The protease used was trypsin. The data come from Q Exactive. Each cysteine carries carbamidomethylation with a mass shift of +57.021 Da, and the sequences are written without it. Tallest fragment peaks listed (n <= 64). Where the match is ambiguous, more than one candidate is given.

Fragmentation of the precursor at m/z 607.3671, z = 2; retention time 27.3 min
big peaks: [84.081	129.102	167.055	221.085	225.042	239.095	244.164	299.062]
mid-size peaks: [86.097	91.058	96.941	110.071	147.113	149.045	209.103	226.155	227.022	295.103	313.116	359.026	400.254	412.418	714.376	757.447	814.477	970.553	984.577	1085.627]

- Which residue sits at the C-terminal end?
  Lysine, written K.

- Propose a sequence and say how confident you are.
  KTAVGAADKKPK
Match probability: 99%

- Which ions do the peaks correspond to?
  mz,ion
84.081,Imm-K-NH3
129.102,y(1)-H2O
147.113,y(1)
226.155,y(2)-H2O
244.164,y(2)
400.254,b(4)
714.376,b(8)
757.447,y(7)
814.477,y(8)
970.553,b(10)
984.577,y(10)
1085.627,y(11)

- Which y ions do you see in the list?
  y1, y2, y7, y8, y10 and y11.